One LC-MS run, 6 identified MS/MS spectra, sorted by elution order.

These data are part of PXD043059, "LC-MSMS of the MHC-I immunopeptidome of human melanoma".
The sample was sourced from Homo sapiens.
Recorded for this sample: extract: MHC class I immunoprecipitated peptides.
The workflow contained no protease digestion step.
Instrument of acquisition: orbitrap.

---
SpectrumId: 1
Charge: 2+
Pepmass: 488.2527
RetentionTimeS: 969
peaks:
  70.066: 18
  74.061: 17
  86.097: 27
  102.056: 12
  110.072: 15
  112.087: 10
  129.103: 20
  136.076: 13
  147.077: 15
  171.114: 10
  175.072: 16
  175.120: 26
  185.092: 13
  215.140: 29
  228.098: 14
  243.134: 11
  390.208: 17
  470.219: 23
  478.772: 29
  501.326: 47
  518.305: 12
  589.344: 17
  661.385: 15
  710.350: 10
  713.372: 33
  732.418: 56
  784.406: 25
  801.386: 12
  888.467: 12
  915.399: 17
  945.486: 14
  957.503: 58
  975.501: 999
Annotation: 975.501: prec; 501.326: y4; 713.372: y7-NH3; 86.097: imm L/I; 175.120: y1; 784.406: y8-NH3; 175.072: b2; 147.077: a2; 228.098: b3-H2O; 888.467: y9; 801.386: b9; 112.087: imm R-NH3
Top hit: SSAGGDRLGR - 0.90
Theoretical neutral mass: 974.4894 Da
Precursor error: +1.5 ppm
Backbone bonds with an ion: 4 of 9

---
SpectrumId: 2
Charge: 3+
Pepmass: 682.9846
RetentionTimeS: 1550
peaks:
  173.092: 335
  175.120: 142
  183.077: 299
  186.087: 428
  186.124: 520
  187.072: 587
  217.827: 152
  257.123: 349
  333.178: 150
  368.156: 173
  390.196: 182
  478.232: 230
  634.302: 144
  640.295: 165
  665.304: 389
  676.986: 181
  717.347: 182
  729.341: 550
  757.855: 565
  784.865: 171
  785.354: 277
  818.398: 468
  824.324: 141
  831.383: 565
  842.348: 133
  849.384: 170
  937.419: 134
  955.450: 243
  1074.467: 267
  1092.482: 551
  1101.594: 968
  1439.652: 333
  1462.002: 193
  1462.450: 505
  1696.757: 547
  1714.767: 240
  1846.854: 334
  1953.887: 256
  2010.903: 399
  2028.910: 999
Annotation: 187.072: y2-H2O; 757.855: y15 2+; 831.383: y16 2+; 1092.482: b10; 729.341: y14 2+; 1696.757: b17-H2O; 186.124: int GK; 818.398: y9; 186.087: int GQ; 257.123: int AGQ; 173.092: a2; 1846.854: y18; 1439.652: y14-H2O; 183.077: b2-H2O; 785.354: b15-NH3 2+; 1074.467: b10-H2O; 1953.887: b19-H2O; 955.450: y10; 1714.767: b17; 478.232: y10 2+; 717.347: y8; 390.196: y4; 676.986: prec-H2O 3+; 368.156: b4-H2O; 849.384: b17-NH3 2+; 333.178: y3; 824.324: b8-H2O; 937.419: b9-H2O; 842.348: b8
Top hit: EAGQFGHDIHHTAGQAGKEG - 0.99
Theoretical neutral mass: 2045.9304 Da
Precursor error: +0.8 ppm
Backbone bonds with an ion: 10 of 19

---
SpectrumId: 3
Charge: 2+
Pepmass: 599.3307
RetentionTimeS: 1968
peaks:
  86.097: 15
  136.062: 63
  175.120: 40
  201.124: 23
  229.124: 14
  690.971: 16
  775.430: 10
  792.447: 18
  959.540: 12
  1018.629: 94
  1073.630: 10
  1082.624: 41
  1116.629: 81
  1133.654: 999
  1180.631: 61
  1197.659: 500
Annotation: 1197.659: prec; 1018.629: y8-CH4SO; 1082.624: y8; 175.120: y1; 201.124: a2; 86.097: imm L/I; 959.540: b8-CH4SO
Top hit: DIIQRM[Oxidation]HLR - 0.90
Theoretical neutral mass: 1196.6448 Da
Precursor error: +1.7 ppm
Backbone bonds with an ion: 2 of 8

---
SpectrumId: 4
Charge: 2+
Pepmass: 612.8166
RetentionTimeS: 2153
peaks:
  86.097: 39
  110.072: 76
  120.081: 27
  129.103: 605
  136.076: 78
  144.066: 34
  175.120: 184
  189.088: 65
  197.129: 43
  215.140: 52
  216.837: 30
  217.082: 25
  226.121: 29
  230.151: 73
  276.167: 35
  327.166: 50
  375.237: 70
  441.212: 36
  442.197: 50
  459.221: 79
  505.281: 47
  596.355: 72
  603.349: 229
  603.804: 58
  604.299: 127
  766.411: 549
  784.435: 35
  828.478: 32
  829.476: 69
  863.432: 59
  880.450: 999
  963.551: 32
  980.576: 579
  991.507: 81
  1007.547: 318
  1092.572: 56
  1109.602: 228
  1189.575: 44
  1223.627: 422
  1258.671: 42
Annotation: 880.450: y7; 766.411: y6; 603.349: y5; 1109.602: y9; 175.120: y1; 604.299: prec-NH3 2+; 991.507: y8-NH3; 459.221: b4; 136.076: imm Y; 230.151: int TK; 375.237: y3; 189.088: a2; 863.432: y7-NH3; 603.804: prec-H2O 2+; 1092.572: y9-NH3; 327.166: b3-H2O; 442.197: b4-NH3; 505.281: int KNYV; 441.212: b4-H2O; 276.167: y2; 217.082: b2
Top hit: DTKNYVEVTR - 0.99
Theoretical neutral mass: 1223.6146 Da
Precursor error: +3.3 ppm
Backbone bonds with an ion: 8 of 9

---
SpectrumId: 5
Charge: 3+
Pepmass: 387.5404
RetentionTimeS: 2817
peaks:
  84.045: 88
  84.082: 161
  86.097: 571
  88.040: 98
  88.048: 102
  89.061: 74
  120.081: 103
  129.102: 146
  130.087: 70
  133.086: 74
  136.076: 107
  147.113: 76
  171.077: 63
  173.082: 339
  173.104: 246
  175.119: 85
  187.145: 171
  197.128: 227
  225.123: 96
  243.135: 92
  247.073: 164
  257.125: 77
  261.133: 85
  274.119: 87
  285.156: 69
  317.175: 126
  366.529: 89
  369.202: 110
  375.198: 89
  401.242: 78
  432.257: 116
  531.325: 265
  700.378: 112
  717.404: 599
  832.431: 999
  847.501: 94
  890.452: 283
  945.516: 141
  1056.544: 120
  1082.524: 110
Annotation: 832.431: y6; 717.404: y5; 86.097: imm L/I; 531.325: y4; 84.082: imm K-NH3; 129.102: y1-H2O; 945.516: y7; 432.257: y3; 700.378: y5-NH3; 88.040: imm D; 84.045: imm E-H2O; 147.113: y1; 130.087: y1-NH3
Top hit: NTIDWVREK - 0.99
Theoretical neutral mass: 1159.5986 Da
Precursor error: +0.7 ppm
Backbone bonds with an ion: 6 of 8

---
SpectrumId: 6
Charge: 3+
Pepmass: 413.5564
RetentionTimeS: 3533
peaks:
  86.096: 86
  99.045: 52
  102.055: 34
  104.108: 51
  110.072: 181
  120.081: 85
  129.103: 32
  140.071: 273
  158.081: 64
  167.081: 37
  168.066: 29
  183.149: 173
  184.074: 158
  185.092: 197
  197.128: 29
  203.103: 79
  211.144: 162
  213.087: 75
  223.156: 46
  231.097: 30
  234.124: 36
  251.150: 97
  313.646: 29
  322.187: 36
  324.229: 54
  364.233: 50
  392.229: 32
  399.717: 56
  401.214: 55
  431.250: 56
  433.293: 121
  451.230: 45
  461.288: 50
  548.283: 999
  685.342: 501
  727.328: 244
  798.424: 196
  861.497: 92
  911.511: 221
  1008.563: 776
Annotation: 548.283: y4; 1008.563: y8; 685.342: y5; 911.511: y7; 798.424: y6; 110.072: imm H; 183.149: int PL-CO; 211.144: int PL; 251.150: int LH; 86.096: imm L/I; 120.081: imm F; 203.103: a2; 213.087: b2-H2O; 399.717: y6 2+; 324.229: int PLL; 364.233: int LLH; 461.288: int PLLH; 223.156: int LH-CO; 451.230: y3; 322.187: y2; 102.055: a1; 231.097: b2
Top hit: ETPLLHPERF - 0.99
Theoretical neutral mass: 1237.6455 Da
Precursor error: +1.5 ppm
Backbone bonds with an ion: 7 of 9